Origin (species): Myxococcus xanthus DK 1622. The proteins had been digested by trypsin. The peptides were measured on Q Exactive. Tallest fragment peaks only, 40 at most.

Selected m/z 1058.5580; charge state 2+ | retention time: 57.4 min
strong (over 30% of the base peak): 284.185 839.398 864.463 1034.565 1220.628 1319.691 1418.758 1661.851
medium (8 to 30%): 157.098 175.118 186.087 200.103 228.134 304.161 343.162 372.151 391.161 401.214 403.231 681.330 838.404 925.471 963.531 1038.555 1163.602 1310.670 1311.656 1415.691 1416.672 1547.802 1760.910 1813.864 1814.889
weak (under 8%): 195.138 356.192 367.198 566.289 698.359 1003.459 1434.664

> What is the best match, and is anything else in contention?
  GVAQVNEVVGEAVGQLYVER | very strong

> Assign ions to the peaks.
1220.63 (y11+), 1319.69 (y12+), 1661.85 (y15+), 864.46 (y7+), 1034.57 (y9+), 1418.76 (y13+), 200.10 (int AQ), 175.12 (y1+), 1163.60 (y10+), 186.09 (int GQ), 1547.80 (y14+), 963.53 (y8+), 228.13 (b3+), 304.16 (y2+), 1760.91 (y16+), 403.23 (y3+), 681.33 (b7-NH3+), 343.16 (int VNE), 157.10 (b2+), 698.36 (b7+), 566.29 (y4+), 356.19 (b4+)

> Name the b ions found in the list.
b2, b3, b4 and b7.

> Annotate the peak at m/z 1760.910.
m/z 1760.910 corresponds to y16+, i.e. the last 16 residues (VNEVVGEAVGQLYVER), charge 1+.

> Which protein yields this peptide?
Peptidase, M13 (Neprilysin) family (MXAN_3160, Q1D7L0), residues 375 to 394.